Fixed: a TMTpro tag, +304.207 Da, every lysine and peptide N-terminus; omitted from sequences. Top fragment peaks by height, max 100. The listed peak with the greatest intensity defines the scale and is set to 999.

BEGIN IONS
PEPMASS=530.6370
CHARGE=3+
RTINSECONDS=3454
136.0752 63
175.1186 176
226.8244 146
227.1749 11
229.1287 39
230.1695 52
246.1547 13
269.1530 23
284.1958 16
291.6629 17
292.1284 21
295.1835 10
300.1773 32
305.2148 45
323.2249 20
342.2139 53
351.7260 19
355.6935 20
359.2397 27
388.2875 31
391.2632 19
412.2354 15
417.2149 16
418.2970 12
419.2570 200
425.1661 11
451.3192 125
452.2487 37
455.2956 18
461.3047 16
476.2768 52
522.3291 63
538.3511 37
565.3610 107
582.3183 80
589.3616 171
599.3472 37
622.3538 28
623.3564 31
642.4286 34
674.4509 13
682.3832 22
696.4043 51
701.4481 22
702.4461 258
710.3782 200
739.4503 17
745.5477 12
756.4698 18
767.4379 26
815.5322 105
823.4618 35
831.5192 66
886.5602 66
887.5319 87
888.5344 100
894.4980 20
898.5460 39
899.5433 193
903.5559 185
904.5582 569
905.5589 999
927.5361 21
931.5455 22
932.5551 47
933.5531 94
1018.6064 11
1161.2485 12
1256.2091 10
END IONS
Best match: NYQLAMNK
Match probability: 99%
Mods: only the fixed ones
Molecular formula: C58[13C]14H118N14[15N]4O19S
Calculated mass: 1588.8892 Da
Error: -0.0 ppm
Share of listed intensity explained: 19%
Cleavages seen: 7 of 7
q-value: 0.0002
Ion assignments: y1 (451.3192); y2 (565.3610); y3 (696.4043); y4 (767.4379); b1 (419.2570); b2 (582.3183); b3 (710.3782); b4 (823.4618); b5 (894.4980); a1 (391.2632); a3 (682.3832); imm Y (136.0752); intact tag (305.2148)
Probable co-eluting peptide: NGLLLAR (2+, m/z 530.84): y1 (175.1186); y2 (246.1547); y3 (359.2397); b2 (476.2768); b3 (589.3616); y6 (642.4286); b4 (702.4461); b5 (815.5322); b6 (886.5602)

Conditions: Peptides were produced with trypsin as the protease. The instrument was Orbitrap Fusion Lumos.